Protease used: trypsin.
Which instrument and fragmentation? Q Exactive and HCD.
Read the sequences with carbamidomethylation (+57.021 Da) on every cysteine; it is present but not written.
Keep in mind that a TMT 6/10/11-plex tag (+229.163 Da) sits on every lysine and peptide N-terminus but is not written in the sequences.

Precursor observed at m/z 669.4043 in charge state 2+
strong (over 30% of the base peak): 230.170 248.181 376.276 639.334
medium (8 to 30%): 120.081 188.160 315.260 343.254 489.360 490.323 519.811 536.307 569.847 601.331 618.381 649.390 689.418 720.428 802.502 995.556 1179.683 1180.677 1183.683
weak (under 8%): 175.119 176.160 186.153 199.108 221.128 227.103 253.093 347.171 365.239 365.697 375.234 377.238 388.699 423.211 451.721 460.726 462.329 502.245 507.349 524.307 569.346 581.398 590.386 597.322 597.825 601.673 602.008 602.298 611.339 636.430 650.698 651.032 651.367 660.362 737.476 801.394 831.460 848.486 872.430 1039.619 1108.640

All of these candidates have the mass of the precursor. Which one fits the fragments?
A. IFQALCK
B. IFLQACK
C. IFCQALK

Best fit: A

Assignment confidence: very strong
Ion assignments: 120.081 -> immonium F, 230.170 -> intact tag, 315.260 -> a1, 343.254 -> b1, 347.171 -> int FQA, 376.276 -> y1, 462.329 -> a2, 490.323 -> b2, 536.307 -> y2, 590.386 -> a3, 618.381 -> b3, 649.390 -> y3, 689.418 -> b4, 720.428 -> y4, 802.502 -> b5, 831.460 -> y5-17, 848.486 -> y5, 995.556 -> y6